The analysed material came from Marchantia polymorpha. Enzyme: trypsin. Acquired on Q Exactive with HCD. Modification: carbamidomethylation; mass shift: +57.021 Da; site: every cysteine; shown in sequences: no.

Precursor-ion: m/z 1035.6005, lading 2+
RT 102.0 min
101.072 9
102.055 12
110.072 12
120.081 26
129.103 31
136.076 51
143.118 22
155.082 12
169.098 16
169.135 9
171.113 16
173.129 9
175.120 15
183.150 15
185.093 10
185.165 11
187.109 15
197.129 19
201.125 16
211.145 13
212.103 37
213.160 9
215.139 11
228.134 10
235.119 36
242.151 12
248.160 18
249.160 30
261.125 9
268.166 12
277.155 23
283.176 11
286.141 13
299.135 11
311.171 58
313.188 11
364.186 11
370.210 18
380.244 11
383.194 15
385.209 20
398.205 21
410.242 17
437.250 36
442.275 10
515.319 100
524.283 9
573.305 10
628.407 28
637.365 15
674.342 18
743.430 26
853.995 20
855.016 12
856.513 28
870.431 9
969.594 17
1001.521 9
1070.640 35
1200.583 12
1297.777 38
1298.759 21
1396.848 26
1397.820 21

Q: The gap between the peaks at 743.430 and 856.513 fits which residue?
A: Delta = 113.083; match: leucine or isoleucine (L/I) (residue mass 113.084).

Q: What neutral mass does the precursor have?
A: Subtract 1.00728 from the m/z and multiply the result by 2: 2069.186 Da.

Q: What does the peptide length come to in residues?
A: 19 residues long.

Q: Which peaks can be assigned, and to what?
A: y2 248.160, y5 515.319, y6 628.407, y7 743.430, y8 856.513, y9 969.594, y10 1070.640, y12 1297.777, y13 1396.848, y16(2+) 853.995, b2 277.155, b3 364.186, b6 674.342, y1-18 129.103, b8-17 870.431, a2 249.160, internal LPG 268.166, internal SPN 299.135, internal PNV 311.171, internal NVV 313.188, internal DLPG 383.194, internal SPNV 398.205, internal PNVV 410.242, internal PNVVN 524.283, internal PNVVNL 637.365, imm Y 136.076

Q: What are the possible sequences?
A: IYSPNVVNLTLIDLPGLTK
Certainty: 99%

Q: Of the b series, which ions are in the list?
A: b2, b3 and b6.

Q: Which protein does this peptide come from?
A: Dynamin-type G domain-containing protein (AXG93_3426s1280, A0A176VES3), residues 129 to 147; it is shared, with other genes numbering 1.

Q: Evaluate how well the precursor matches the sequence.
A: The calculated m/z equals 1035.5959; accordingly, the error equals +4.4 ppm.